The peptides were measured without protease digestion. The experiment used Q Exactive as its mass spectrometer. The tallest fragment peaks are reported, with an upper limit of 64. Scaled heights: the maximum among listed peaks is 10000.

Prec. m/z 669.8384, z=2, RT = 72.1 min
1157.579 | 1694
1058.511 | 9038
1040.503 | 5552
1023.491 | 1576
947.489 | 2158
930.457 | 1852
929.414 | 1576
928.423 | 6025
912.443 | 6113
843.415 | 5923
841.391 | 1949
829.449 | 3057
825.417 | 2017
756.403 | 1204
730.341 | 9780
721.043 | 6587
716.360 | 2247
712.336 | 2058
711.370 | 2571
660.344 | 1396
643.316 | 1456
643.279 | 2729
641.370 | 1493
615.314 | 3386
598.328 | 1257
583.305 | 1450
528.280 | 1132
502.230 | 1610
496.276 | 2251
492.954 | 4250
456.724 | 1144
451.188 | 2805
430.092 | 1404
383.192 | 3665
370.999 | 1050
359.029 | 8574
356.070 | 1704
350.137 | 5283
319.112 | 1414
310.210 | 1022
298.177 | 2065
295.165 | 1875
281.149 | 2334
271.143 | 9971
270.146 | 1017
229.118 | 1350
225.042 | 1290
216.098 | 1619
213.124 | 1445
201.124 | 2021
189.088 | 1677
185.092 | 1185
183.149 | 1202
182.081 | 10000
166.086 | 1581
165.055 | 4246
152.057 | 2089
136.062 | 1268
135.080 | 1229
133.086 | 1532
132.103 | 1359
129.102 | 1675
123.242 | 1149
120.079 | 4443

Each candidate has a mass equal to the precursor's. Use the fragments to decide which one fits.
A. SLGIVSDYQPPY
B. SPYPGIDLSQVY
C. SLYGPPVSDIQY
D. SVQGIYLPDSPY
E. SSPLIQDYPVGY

It's B: SPYPGIDLSQVY. Matched b and y ions: 3 for A, 9 for B, 4 for C, 2 for D and 2 for E.

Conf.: very strong
Fragment ions: 182.081 -> y1, 185.092 -> b2, 281.149 -> y2, 383.192 -> PGID internal, 496.276 -> PGIDL internal, 502.230 -> b5, 528.280 -> PYPGI internal, 583.305 -> PGIDLS internal, 615.314 -> b6, 712.336 -> b7-H2O, 730.341 -> b7, 825.417 -> b8-H2O, 912.443 -> b9-H2O, 930.457 -> b9, 1040.503 -> b10-H2O, 1058.511 -> b10, 1157.579 -> b11